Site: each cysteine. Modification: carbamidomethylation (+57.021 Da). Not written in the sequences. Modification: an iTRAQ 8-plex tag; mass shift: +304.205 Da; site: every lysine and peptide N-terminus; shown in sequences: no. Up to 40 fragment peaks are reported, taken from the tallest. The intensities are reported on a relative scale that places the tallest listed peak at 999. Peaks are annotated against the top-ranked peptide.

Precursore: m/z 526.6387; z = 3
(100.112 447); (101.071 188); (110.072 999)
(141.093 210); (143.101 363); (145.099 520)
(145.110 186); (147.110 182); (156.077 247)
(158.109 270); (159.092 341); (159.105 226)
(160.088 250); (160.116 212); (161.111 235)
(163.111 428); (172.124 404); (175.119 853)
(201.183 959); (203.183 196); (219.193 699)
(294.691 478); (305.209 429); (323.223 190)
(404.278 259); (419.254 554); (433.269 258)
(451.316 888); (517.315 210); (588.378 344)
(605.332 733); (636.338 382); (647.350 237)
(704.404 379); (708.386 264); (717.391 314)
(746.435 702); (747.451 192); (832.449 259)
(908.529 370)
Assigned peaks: 451.316: y1, 588.378: y2, 294.691: y2²⁺, 746.435: y4, 419.254: b1, 605.332: b2, 704.404: b3, 832.449: b4, 101.071: Q immonium, 110.072: H immonium, 159.092: W immonium, 305.209: cleaved tag
Suggested sequence: NWVQSAHK
Match probability: 99%
Alternatives: none
Mods: only the fixed ones; Calculated mass: 1576.8935 Da; Explained intensity: 40%; Bond coverage: 6 of 7; Neutral mass: 1576.894 Da; Stretches of unproven order: S5-A6

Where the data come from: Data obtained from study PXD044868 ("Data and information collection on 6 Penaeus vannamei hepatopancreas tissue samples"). The sample was taken from Penaeus vannamei. Digestion protease: trypsin. Mass spectrometer used: Q Exactive HF.